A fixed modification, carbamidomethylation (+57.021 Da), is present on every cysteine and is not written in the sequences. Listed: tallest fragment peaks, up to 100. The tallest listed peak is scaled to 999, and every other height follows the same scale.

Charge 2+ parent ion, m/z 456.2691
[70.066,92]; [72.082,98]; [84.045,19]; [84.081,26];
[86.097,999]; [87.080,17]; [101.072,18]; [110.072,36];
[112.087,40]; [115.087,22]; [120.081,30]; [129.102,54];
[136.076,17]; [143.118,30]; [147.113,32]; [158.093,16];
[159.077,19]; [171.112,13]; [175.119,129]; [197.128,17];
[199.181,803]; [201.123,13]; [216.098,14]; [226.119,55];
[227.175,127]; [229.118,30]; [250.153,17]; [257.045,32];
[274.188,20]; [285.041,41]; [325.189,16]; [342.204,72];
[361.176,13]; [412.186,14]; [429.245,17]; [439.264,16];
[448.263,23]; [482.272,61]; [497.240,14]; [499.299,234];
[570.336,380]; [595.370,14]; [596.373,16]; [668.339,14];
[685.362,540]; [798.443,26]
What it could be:
* LIDAPQVR | 99%
Modifications: none
Calculated mass: 910.5236 Da
Mass error: +0.0 ppm
Intensity explained: 88%
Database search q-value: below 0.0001
Protein: Effector-associated domain-containing protein (FRAAL5611, Q0RE67)
Protein's organism: Frankia alni
Order not fixed by the main ion series: P5-Q6
Assignments: imm(P) at 70.07 | imm(V) at 72.08 | imm(Q-NH3) at 84.05 | imm(L/I) at 86.10 | imm(Q) at 101.07 | imm(R-NH3) at 112.09 | y1-NH3 at 158.09 | y1 at 175.12 | a2 at 199.18 | int. ID-CO at 201.12 | int. PQ at 226.12 | b2 at 227.18 | int. ID at 229.12 | y4 2+ at 250.15 | y2 at 274.19 | int. PQV at 325.19 | b3 at 342.20 | int. DAPQ at 412.19 | y4-NH3 at 482.27 | y4 at 499.30 | y5 at 570.34 | y6-NH3 at 668.34 | y6 at 685.36 | y7 at 798.44

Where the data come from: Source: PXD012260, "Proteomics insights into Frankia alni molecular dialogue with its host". The sample was sourced from Frankia alni ACN14a. Sample conditions: strain: ACN14a. Peptides were generated by digestion with trypsin. Instrument used: Q Exactive.